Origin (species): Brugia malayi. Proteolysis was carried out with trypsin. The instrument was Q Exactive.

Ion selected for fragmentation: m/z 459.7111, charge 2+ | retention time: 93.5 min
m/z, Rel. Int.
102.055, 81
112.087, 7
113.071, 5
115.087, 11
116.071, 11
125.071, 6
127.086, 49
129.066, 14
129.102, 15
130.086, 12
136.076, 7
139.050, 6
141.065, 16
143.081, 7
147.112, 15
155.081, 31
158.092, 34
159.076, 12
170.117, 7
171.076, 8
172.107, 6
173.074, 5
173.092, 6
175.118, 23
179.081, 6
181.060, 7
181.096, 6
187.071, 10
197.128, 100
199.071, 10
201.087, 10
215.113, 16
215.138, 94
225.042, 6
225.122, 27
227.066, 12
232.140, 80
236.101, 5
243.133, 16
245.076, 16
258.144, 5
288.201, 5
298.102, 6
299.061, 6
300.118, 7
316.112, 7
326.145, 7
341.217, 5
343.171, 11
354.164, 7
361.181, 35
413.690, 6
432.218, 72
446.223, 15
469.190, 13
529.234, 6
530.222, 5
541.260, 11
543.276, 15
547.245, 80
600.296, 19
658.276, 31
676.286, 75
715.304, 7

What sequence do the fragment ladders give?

The precursor is at m/z 459.7111, its charge is 2+, and its neutral mass is 917.408 Da.

Stepping through the y ions from the C-terminus, beginning from water plus a proton (19.018):
y1 175.118: +156.100 = R
y2 232.140: +57.022 = G
y3 361.181: +129.041 = E
y4 432.218: +71.037 = A
y5 547.245: +115.027 = D
y6 676.286: +129.041 = E
MH+ exceeds the last y ion by 242.13, corresponding to a mass that would fit E + L/I, or K + N

So far the sequence reads [242.13 Da]EDAEGR, with masses in place of the unread parts.

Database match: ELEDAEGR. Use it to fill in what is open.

EL weighs 242.127, for the gap of 242.13.
Peptide mass: 917.409 Da (calculated).

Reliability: very high, 99%
Ion assignments:
m/z 102.06: a1
m/z 112.09: imm(R-NH3)
m/z 158.09: y1-NH3
m/z 159.08: internal DA-CO
m/z 173.09: internal AE-CO
m/z 175.12: y1
m/z 187.07: internal DA
m/z 201.09: internal AE
m/z 215.11: y2-NH3
m/z 215.14: a2
m/z 225.12: b2-H2O
m/z 227.07: internal ED-H2O
m/z 232.14: y2
m/z 243.13: b2
m/z 245.08: internal ED
m/z 298.10: internal EDA-H2O
m/z 316.11: internal EDA
m/z 343.17: y3-H2O
m/z 354.16: b3-H2O
m/z 361.18: y3
m/z 432.22: y4
m/z 469.19: b4-H2O
m/z 529.23: y5-H2O
m/z 530.22: y5-NH3
m/z 547.25: y5
m/z 658.28: y6-H2O
m/z 676.29: y6